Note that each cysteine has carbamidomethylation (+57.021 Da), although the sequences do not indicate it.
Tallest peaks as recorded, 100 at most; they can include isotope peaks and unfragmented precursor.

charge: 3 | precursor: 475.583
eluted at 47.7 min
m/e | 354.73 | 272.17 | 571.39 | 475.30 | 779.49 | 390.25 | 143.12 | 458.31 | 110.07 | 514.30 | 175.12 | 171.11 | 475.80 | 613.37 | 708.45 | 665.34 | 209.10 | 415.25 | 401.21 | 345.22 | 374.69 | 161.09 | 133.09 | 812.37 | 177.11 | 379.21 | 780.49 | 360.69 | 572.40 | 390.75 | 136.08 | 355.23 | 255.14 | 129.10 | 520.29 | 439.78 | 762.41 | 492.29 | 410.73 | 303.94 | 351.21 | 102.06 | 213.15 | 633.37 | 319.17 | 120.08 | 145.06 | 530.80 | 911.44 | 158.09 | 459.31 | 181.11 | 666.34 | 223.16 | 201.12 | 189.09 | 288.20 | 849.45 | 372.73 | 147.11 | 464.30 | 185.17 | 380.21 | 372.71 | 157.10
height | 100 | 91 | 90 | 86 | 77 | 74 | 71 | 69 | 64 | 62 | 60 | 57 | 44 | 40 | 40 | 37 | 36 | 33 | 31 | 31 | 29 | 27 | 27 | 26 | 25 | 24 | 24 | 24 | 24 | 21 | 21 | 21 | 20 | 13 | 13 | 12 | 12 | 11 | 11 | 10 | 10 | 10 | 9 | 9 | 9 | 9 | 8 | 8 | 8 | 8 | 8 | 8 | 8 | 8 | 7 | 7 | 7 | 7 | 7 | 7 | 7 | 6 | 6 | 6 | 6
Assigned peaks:
y1 +R 175.12
y2 +P 272.17
y3 +E 401.21
y4 +L 514.30
y5 +V 613.37
b2 +GS 145.06
b8 665.34
b9 +M[Oxidation] 812.37
b10 +V 911.44
y1-NH3 158.09
y2-NH3 255.14
immonium E 102.06
immonium H 110.07
b8+i 666.34
Top hit: GSGVHGGLM[Oxidation]VLEPR (near certain, 99%)
Theoretical neutral mass: 1423.7242 Da; Matched intensity: 27%; Backbone bonds with an ion: 7 of 13; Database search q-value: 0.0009; Source protein: Liprin-beta-1 (Ppfibp1, Q8C8U0); Location: 789-802; Protein's organism: Mus musculus; Measured neutral mass: 1423.727 Da; Order not shown by the fragments: G1-S2, G3-L8

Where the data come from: Origin (species): Mus musculus. Digestion protease: trypsin. Instrument | Q Exactive HF.